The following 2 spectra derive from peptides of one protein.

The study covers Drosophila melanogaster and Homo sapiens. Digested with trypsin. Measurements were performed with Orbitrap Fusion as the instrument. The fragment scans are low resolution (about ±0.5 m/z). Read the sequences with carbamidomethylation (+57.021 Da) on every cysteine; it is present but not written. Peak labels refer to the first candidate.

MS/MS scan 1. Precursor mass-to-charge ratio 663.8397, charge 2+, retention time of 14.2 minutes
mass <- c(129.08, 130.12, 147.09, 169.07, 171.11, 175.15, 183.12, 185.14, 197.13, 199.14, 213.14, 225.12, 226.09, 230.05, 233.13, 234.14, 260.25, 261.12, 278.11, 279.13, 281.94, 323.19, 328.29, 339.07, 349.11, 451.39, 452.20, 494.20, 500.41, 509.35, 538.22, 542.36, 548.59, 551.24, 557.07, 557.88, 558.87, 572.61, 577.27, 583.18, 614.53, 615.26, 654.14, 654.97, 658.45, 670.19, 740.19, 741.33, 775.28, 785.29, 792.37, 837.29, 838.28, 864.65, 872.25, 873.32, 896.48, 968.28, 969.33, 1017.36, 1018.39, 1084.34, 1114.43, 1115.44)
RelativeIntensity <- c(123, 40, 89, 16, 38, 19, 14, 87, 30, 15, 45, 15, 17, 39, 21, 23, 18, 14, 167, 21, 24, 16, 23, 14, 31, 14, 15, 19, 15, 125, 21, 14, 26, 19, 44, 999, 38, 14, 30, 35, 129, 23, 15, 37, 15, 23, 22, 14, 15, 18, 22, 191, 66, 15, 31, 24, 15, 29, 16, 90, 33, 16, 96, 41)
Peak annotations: 129.08 [y1-H2O], 147.09 [y1], 185.14 [a2], 213.14 [b2], 278.11 [y2], 509.35 [y9^2], 557.88 [y10^2], 577.27 [y5], 614.53 [y11^2], 654.97 [p-H2O^2], 792.37 [y7], 1017.36 [y9], 1018.39 [y9 isotope], 1114.43 [y10], 1115.44 [y10 isotope]
Match: VLPPQQSPSDMK
Assignment confidence: 99%
Close rivals: n/a

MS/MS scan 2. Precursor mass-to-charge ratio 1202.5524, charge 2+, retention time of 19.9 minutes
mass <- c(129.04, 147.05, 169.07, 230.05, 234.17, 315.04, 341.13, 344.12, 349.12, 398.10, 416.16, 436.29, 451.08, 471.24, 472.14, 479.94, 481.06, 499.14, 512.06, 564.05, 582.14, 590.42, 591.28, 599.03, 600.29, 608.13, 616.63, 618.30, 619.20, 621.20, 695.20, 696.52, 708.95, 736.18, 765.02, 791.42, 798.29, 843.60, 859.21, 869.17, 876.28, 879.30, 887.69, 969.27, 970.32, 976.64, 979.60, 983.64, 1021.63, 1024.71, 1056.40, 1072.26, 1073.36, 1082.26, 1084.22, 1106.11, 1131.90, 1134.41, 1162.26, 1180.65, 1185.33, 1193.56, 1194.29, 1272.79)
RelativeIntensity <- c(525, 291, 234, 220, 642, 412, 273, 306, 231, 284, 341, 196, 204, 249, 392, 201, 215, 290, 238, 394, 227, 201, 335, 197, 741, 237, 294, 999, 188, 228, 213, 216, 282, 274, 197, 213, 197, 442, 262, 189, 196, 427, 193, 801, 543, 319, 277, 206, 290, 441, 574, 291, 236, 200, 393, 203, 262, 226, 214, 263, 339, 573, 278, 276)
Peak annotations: 129.04 [y1-H2O], 147.05 [y1], 234.17 [y2], 315.04 [b3], 349.12 [y3], 398.10 [b4-H2O], 416.16 [b4], 479.94 [y4], 499.14 [b5-H2O], 600.29 [b6-H2O], 608.13 [y5], 618.30 [b6], 619.20 [b6 isotope], 798.29 [b8-H2O], 969.27 [y8], 970.32 [y8 isotope], 1056.40 [y9], 1185.33 [y10], 1193.56 [p-H2O^2]
Match: KADTTTPTANAFESPYTQMDSK
Assignment confidence: 99%
Close rivals: n/a

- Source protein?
  Homeotic protein female sterile (fs(1)h, P13709, Drosophila melanogaster).